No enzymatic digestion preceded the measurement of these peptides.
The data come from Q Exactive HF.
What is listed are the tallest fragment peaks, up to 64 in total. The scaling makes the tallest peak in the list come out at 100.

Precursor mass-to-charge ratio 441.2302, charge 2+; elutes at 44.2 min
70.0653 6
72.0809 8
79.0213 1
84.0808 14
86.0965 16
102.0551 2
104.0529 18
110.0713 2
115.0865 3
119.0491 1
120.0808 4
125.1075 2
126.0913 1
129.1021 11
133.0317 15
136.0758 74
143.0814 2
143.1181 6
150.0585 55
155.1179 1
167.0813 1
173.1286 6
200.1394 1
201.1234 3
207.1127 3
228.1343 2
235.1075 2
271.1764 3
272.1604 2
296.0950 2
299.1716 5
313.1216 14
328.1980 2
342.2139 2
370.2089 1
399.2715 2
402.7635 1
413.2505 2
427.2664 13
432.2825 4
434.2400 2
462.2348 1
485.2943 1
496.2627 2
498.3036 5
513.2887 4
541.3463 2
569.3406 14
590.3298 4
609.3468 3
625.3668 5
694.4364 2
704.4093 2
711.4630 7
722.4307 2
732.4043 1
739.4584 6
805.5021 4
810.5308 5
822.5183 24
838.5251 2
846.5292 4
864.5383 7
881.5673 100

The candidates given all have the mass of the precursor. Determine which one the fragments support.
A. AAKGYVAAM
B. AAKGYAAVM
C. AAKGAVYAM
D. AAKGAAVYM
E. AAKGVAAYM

(E)
The matched b and y ions number 6 for A, 5 for B, 6 for C, 7 for D and 9 for E.

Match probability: 99%
Matched peaks: V immonium at 72.0809 | K-NH3 immonium at 84.0808 | M immonium at 104.0529 | a2 at 115.0865 | Y immonium at 136.0758 | b2 at 143.0814 | y1 at 150.0585 | int(AK) at 200.1394 | int(AY-CO) at 207.1127 | int(GVA) at 228.1343 | int(AY) at 235.1075 | b3 at 271.1764 | int(GVAA) at 299.1716 | y2 at 313.1216 | b4 at 328.1980 | a5 at 399.2715 | b5 at 427.2664 | b6 at 498.3036 | a7 at 541.3463 | b7 at 569.3406 | a8 at 704.4093 | b8 at 732.4043